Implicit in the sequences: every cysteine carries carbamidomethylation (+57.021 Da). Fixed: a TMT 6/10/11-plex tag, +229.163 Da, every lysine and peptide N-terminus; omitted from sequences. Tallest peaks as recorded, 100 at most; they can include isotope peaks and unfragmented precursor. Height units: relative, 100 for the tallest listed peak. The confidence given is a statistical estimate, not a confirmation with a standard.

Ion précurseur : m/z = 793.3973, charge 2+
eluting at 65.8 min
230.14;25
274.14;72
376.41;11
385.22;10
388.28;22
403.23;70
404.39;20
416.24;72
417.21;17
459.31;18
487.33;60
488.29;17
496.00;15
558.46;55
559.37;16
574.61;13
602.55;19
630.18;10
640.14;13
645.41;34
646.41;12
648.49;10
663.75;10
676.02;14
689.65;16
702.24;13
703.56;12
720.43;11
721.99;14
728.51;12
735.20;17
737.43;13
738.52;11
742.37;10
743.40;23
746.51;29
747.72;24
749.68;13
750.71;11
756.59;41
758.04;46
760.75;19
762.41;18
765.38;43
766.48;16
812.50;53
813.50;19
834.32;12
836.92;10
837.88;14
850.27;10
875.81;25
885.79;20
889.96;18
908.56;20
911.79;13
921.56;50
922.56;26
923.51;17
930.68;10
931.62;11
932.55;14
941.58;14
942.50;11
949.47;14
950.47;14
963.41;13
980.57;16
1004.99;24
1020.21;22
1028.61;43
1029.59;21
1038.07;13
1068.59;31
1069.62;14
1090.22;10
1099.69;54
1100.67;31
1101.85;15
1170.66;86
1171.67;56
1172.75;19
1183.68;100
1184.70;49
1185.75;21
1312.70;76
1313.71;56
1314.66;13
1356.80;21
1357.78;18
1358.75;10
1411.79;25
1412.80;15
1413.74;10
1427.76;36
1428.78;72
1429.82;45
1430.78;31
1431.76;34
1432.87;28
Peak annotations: 274.14 is y2, 403.23 is y3, 812.50 is y6, 941.58 is y7, 1028.61 is y8, 1099.69 is y9, 1170.66 is y10, 416.24 is b1, 487.33 is b2, 558.46 is b3, 645.41 is b4, 921.56 is b6, 1068.59 is b7, 1183.68 is b8, 1312.70 is b9, 1411.79 is b10, 388.28 is a1, 459.31 is a2, 746.51 is a5, 404.39 is y3 isotope, 417.21 is b1 isotope, 488.29 is b2 isotope, 559.37 is b3 isotope, 646.41 is b4 isotope, 813.50 is y6 isotope, 922.56 is b6 isotope, 1029.59 is y8 isotope, 1069.62 is b7 isotope, 1100.67 is y9 isotope, 1171.67 is y10 isotope, 1184.70 is b8 isotope, 1313.71 is b9 isotope, 1412.80 is b10 isotope
Peptide call: WAASEFFDEVR
Estimated probability: 99%
Modifications: only the fixed ones | Calculated mass: 1584.7775 Da | Precursor mass error: +1.6 ppm | Share of listed intensity explained: 52% | Cleavages seen: 10 of 10 | Protein's organism: Pelagomonas calceolata | Observed mass: 1584.780 Da

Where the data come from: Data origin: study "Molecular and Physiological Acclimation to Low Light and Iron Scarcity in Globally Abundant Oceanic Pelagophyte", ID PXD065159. Sample source (organism): Pelagomonas calceolata. Enzyme: trypsin. Spectra from LTQ Orbitrap Velos, fragmentation method CID. Fragment tolerance: 0.5 m/z.